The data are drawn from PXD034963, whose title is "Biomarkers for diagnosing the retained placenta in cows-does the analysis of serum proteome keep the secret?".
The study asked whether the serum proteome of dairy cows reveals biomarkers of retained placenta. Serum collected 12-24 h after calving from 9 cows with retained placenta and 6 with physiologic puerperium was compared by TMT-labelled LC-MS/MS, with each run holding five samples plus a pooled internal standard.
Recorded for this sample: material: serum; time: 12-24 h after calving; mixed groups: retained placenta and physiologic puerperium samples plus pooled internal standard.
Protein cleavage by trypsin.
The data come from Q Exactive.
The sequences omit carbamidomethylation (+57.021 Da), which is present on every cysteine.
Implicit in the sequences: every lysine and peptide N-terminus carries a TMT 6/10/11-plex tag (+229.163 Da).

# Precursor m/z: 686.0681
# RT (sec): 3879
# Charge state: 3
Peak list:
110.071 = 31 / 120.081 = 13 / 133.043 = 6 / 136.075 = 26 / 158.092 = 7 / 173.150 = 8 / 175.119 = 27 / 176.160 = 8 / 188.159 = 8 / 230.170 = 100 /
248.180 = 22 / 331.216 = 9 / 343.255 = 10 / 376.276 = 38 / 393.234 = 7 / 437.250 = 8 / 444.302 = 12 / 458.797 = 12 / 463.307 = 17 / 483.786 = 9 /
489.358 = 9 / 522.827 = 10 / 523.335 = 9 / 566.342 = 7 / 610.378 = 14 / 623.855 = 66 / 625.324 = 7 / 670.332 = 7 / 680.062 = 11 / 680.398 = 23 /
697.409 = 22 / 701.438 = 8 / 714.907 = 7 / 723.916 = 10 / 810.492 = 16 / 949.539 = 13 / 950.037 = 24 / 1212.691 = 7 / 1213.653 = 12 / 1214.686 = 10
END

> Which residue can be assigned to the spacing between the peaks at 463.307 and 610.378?
That is a gap of 147.071, so it matches phenylalanine (F) (residue mass 147.068).

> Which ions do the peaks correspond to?
y1 376.276
y2 463.307
y3 610.378
y4 697.409
y5 810.492
b1 343.255
b4++ 458.797
b5++ 522.827
b6++ 566.342
b7++ 623.855
b8++ 680.398
b9++ 723.916
y10-NH3++ 670.332
b9-H2O++ 714.907
prec-H2O+++ 680.062
imm(F) 120.081
cleaved tag 230.170

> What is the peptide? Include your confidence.
IKSEQSDLSFSK
Certainty: confident, 99%

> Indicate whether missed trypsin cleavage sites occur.
Cleavage did not occur after K2; the total is 1.

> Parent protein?
Beta-2-microglobulin (B2M, P01888), residues 66 to 77; number of other genes with the same peptide: 3.